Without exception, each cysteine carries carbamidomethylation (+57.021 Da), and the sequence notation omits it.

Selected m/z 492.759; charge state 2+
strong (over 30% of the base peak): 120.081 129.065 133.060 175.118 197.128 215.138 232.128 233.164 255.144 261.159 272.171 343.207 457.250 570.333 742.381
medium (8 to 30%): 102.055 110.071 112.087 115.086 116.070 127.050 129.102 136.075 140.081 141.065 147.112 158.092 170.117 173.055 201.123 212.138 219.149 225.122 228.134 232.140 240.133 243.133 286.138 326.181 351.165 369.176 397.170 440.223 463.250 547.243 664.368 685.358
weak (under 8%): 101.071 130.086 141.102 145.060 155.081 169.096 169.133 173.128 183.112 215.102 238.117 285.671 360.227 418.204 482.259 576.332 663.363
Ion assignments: y7 at 742.381 | a2 at 215.138 | y4 at 457.250 | y5 at 570.333 | y2-17 at 255.144 | y2 at 272.171 | y1 at 175.118 | y3 at 343.207 | b2-18 at 225.122 | y1-17 at 158.092 | b4-18 at 397.170 | a1 at 102.055 | y4-17 at 440.223 | y6 at 685.358 | imm(R-17) at 112.087 | internal-IN at 228.134 | internal-GD at 173.055 | b2 at 243.133 | y3-17 at 326.181 | internal-IGD at 286.138 | internal-AP-28 at 141.102 | y5^2 at 285.671 | internal-AP at 169.096 | internal-GD-28 at 145.060
Sequence: EIGDINAPR (prob. 99%)
Calculated monoisotopic mass: 983.5036 Da | Share of listed intensity explained: 50% | Bonds covered: 7 of 8 | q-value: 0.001 | Protein: RNA polymerase II subunit A C-terminal domain phosphatase (bma-fcp-1, A0A0H5SGE9) | Protein positions: 287-295 | Observed mass: 983.503 Da

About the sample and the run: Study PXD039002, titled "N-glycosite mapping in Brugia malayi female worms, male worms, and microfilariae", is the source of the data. This one is from Brugia malayi. The sample: material: microfilariae; time: microfilariae; treatment: PNGase F deglycosylation in 18O water; extract: total tryptic peptides (no enrichment). The protein sample was treated with trypsin for digestion. Mass spectrometer Q Exactive, fragmentation HCD.